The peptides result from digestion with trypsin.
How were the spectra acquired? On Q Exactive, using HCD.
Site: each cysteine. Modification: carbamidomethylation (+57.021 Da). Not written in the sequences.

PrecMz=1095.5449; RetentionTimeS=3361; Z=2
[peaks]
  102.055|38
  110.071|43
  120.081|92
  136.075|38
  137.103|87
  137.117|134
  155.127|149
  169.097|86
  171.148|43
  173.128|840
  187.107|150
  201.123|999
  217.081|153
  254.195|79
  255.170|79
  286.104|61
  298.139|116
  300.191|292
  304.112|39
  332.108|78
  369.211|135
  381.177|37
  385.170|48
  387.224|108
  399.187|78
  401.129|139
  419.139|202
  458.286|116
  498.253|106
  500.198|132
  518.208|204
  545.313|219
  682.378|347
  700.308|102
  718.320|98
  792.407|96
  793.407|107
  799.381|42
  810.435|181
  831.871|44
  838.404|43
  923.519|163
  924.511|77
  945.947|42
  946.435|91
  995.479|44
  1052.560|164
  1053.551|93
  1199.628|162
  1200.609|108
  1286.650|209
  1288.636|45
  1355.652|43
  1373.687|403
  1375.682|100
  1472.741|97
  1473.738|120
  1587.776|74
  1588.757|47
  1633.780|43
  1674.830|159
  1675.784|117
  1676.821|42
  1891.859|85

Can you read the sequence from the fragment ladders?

Given a precursor m/z of 1095.5449 and a charge of 2+, the neutral mass equals 2189.075 Da.

y series, read from the C-terminus, starting from water plus a proton (19.018):
y1 155.127: +136.109 = K(+8.01)
y2 254.195: +99.068 = V
y4 458.286: +204.091 = possibly F + G
y5 545.313: +87.027 = S
y6 682.378: +137.065 = H
y7 810.435: +128.057 = Q
y8 923.519: +113.084 = L/I
y9 1052.560: +129.041 = E
y10 1199.628: +147.068 = F
y11 1286.650: +87.022 = S
y12 1373.687: +87.037 = S
y13 1472.741: +99.054 = V
y14 1587.776: +115.035 = D
MH+ exceeds the last y ion by 602.31, corresponding to a stretch of undetermined residues

From the N-terminus, the b series, with one proton (1.007) as its origin:
b2 201.123: +200.116 = possibly L/I + S, or T + V
b3 300.191: +99.068 = V
b4 387.224: +87.033 = S
b? 718.320: +331.096 = a stretch of undetermined residues

The complement of y 1587.776 lies 216.09 from b 387.224: possibly D + T, or E + S

Sequence with mass gaps: [200.116 Da]VS[216.09 Da]DVSSFELQHS[204.091 Da]VK[Label:13C(6)15N(2)]. Read L as L or I.

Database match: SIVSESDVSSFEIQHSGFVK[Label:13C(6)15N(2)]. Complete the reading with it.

SI weighs 200.116, for the gap of 200.116.
ES weighs 216.075, for the gap of 216.09.
GF weighs 204.090, for the gap of 204.091.
Whole peptide: calculated 2189.073 Da, measured 2189.075.

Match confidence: 0.99
Annotation: 102.06 = immonium E; 110.07 = immonium H; 120.08 = immonium F; 137.12 = y1-H2O; 155.13 = y1; 169.10 = int. VS-H2O; 173.13 = a2; 187.11 = int. VS; 201.12 = b2; 217.08 = int. SE; 254.20 = y2; 286.10 = int. SES-H2O; 300.19 = b3; 304.11 = int. SES; 332.11 = int. ESD; 369.21 = b4-H2O; 387.22 = b4; 419.14 = int. SESD; 458.29 = y4; 498.25 = b5-H2O; 545.31 = y5; 682.38 = y6; 700.31 = b7-H2O; 718.32 = b7; 793.41 = y7-NH3; 799.38 = b8-H2O; 810.44 = y7; 923.52 = y8; 945.95 = y17++; 995.48 = y18++; 1052.56 = y9; 1199.63 = y10; 1286.65 = y11; 1373.69 = y12; 1472.74 = y13; 1473.74 = y13 M+1; 1587.78 = y14; 1674.83 = y15